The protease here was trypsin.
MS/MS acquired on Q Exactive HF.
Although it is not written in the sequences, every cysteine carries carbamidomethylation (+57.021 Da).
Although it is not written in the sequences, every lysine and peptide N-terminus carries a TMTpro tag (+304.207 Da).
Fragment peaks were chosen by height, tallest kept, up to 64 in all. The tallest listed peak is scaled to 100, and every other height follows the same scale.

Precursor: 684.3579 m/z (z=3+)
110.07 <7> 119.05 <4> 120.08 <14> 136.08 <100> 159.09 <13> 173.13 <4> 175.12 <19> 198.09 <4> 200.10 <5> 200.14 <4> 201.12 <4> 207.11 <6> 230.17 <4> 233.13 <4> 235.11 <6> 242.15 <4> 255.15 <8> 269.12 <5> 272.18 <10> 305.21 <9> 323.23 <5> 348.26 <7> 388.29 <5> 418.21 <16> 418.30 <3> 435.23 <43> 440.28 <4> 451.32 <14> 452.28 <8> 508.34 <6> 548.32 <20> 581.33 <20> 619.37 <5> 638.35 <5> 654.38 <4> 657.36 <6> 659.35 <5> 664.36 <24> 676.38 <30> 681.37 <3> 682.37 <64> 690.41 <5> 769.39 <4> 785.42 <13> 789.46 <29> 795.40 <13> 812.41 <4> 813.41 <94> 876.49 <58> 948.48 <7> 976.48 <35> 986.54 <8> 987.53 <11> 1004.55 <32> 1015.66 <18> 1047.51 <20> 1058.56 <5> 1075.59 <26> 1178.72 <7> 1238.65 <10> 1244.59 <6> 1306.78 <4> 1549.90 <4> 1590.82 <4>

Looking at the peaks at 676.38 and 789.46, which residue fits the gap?
Gap: 113.08 | Match: leucine or isoleucine (L/I) | Residue mass: 113.08

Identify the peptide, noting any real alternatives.
1) FETMYAQSLQIPYR (0.99)

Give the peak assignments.
mz,ion
175.12,y1
435.23,y3
548.32,y4
676.38,y5
789.46,y6
876.49,y7
1004.55,y8
1075.59,y9
1238.65,y10
452.28,b1
581.33,b2
682.37,b3
813.41,b4
976.48,b5
1047.51,b6
418.21,y3-NH3
659.35,y5-NH3
986.54,y8-H2O
987.53,y8-NH3
1058.56,y9-NH3
664.36,b3-H2O
795.40,b4-H2O
1244.59,b8-H2O
654.38,a3
785.42,a4
948.48,a5
173.13,internal-SL-CO
200.10,internal-AQ
201.12,internal-SL
207.11,internal-YA-CO
235.11,internal-YA
242.15,internal-LQ
120.08,imm F
136.08,imm Y
305.21,whole tag